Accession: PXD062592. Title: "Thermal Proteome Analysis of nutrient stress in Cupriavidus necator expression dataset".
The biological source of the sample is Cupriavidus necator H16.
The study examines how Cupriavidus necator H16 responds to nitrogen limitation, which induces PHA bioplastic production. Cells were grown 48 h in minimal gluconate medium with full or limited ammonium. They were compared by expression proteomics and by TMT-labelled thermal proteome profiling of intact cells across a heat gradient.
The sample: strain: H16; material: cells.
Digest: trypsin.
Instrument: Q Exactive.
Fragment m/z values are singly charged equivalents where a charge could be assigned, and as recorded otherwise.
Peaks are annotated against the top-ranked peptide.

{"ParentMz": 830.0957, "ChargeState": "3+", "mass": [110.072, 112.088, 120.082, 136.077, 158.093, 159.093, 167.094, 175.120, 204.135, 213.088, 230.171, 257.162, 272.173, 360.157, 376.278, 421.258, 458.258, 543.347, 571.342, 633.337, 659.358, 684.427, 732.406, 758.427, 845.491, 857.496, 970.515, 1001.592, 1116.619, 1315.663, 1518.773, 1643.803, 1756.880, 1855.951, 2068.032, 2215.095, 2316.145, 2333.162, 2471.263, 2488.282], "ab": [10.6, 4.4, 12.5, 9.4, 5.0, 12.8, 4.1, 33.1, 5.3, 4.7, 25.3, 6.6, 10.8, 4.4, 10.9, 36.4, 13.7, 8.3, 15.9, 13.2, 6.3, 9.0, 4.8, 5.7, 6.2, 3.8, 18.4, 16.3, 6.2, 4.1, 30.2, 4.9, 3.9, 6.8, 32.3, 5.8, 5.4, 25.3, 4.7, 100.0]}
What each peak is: 175.120 [y1], 421.258 [y3], 633.337 [y5], 732.406 [y6], 845.491 [y7], 1001.592 [y8], 1116.619 [y9], 1518.773 [y12], 458.258 [b3], 571.342 [b4], 684.427 [b5], 970.515 [b9], 1643.803 [b14], 1756.880 [b15], 1855.951 [b16], 2068.032 [b18], 2215.095 [b19], 158.093 [y1-NH3], 257.162 [y2-NH3], 1315.663 [y11-NH3], 543.347 [a4], 2488.282 [prec], 213.088 [int PD], 360.157 [int PDF], 112.088 [immonium R-NH3], 120.082 [immonium F], 159.093 [immonium W], 230.171 [whole tag]
Candidate: [TMT6plex]-GGNIIGGGDWSEDRLVPDFVR
Certainty: firm, 99%
Modifications: a TMT 6/10/11-plex tag on the N-terminus | Formula: C107[13C]4H171N30[15N]O34 | Precursor mass error: -2.3 ppm | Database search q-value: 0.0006 | Observed mass: 2487.265 Da | Stretches of unproven order: G1-N3, G6-D9, W10-E12, P17-D18